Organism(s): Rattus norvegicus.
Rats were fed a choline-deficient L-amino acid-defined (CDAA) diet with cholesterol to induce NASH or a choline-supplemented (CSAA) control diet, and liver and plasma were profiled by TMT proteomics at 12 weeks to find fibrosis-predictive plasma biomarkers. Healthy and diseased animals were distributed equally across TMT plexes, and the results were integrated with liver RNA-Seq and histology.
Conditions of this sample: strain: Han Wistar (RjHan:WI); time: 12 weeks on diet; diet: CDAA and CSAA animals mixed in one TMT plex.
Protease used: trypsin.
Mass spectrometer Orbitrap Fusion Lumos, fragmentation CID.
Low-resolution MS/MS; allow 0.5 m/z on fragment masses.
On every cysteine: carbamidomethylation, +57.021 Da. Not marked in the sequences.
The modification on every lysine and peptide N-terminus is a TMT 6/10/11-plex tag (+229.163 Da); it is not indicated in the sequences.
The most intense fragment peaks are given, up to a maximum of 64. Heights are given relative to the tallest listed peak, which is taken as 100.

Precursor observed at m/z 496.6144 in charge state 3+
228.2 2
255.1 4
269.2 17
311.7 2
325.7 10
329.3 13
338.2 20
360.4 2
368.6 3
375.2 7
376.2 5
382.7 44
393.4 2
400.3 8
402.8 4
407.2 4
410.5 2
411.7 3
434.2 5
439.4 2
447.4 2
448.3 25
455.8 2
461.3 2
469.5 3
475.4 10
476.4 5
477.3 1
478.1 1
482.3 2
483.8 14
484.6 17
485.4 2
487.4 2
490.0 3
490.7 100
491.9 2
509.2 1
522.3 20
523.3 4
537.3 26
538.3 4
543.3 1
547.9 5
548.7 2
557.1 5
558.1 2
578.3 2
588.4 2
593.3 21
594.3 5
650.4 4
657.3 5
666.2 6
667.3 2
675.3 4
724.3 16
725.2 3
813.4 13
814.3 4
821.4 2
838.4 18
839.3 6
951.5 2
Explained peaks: {"y3": 375.2, "y4": 522.3, "y5": 593.3, "y6": 724.3, "y7": 838.4, "y8": 951.5, "b2": 400.3, "b3": 537.3, "b3++": 269.2, "b4": 650.4, "b4++": 325.7, "b5++": 382.7, "b6++": 448.3, "b7++": 483.8, "b10++": 657.3, "p-H2O+++": 490.7, "y4 M+1": 523.3, "b3 M+1": 538.3, "y5 M+1": 594.3, "y6 M+1": 725.2, "y7 M+1": 839.3}
Interpretation: GLHLNMAFISR 0.99
PTMs: only the fixed ones
Molecular formula: C64[13C]4H111N18[15N]O16S
Calculated monoisotopic mass: 1486.8281 Da
Matched intensity: 67%
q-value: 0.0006
Protein's organism: Rattus norvegicus
Residues the ladder does not order: G1-L2, I9-S10